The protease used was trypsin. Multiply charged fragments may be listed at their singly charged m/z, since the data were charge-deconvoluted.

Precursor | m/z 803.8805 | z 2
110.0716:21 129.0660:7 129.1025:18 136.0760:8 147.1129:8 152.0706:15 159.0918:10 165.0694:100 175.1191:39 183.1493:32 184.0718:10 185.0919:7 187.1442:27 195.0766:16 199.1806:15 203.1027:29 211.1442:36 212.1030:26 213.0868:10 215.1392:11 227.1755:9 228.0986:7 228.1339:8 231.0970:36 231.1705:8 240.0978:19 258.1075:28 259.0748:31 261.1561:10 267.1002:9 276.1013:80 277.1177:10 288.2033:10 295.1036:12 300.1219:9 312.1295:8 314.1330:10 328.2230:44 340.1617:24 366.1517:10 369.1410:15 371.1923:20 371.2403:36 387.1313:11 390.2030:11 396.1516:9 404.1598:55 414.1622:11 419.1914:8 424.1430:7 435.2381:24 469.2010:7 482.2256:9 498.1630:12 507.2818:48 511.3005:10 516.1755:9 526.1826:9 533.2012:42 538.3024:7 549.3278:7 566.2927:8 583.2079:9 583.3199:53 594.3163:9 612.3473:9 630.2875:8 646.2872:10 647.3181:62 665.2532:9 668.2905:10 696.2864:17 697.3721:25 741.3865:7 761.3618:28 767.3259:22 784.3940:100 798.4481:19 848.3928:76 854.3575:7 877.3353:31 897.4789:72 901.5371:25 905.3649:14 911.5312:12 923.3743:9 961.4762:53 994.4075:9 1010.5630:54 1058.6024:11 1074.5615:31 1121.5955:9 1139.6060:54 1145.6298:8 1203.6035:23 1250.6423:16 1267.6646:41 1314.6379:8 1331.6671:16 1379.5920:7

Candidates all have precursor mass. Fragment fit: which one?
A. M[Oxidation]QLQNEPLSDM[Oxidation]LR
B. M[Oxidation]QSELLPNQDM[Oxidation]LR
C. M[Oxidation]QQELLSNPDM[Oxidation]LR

M[Oxidation]QQELLSNPDM[Oxidation]LR, candidate C. Matches among the b and y ions: 5 for A, 5 for B and 14 for C.

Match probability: 99%
Fragment ions:
175.1191,y1
288.2033,y2
435.2381,y3
647.3181,y5
761.3618,y6
848.3928,y7
961.4762,y8
1074.5615,y9
1203.6035,y10
1331.6671,y11
276.1013,b2
404.1598,b3
533.2012,b4
646.2872,b5
371.2403,y3-CH4SO
583.3199,y5-CH4SO
630.2875,y5-NH3
784.3940,y7-CH4SO
897.4789,y8-CH4SO
1010.5630,y9-CH4SO
1139.6060,y10-CH4SO
1267.6646,y11-CH4SO
1314.6379,y11-NH3
212.1030,b2-CH4SO
259.0748,b2-NH3
340.1617,b3-CH4SO
387.1313,b3-NH3
469.2010,b4-CH4SO
516.1755,b4-NH3
371.1923,QEL internal
414.1622,SNPD internal